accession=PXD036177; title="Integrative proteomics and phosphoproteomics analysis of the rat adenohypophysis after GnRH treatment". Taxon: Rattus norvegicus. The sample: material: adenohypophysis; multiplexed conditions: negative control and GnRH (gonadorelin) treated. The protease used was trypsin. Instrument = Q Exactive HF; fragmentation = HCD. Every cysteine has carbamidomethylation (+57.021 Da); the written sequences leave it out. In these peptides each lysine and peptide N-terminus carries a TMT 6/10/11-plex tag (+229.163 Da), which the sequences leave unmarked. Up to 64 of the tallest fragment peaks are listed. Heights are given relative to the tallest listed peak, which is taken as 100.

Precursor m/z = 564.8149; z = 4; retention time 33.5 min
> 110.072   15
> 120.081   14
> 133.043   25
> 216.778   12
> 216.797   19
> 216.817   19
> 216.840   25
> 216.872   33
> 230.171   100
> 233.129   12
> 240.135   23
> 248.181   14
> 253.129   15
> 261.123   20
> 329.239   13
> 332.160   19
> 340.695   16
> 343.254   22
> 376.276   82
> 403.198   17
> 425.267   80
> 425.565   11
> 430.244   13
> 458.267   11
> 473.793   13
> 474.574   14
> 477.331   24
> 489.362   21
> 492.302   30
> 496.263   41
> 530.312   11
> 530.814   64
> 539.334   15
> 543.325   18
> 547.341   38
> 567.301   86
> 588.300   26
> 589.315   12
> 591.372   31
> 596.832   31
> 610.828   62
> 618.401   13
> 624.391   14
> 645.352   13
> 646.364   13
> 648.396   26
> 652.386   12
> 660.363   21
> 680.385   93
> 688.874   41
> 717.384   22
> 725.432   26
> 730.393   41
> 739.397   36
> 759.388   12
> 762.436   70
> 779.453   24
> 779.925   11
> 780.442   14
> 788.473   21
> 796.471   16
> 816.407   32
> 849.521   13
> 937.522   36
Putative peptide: FKDPNCVGTVLASRPH (99%)
Mods: only the fixed ones
Molecular formula: C94[13C]8H164N26[15N]2O27S
Theoretical neutral mass: 2255.2251 Da
From protein: DAZ associated protein 1 (Dazap1, A0A8I6ANV1)
Location: 89-104
Peaks accounted for: immonium H = 110.072 | immonium F = 120.081 | immonium C(cam) = 133.043 | tag ion = 230.171 | y2+ = 253.129 | y6++ = 340.695 | b3++ = 425.267 | b4++ = 473.793 | y4+ = 496.263 | b5++ = 530.814 | y5+ = 567.301 | b6++ = 610.828 | b7++ = 660.363 | y6+ = 680.385 | b8++ = 688.874 | b9-H2O++ = 730.393 | b9++ = 739.397 | y7+ = 779.453 | b10-H2O++ = 779.925 | b3+ = 849.521 | y9+ = 937.522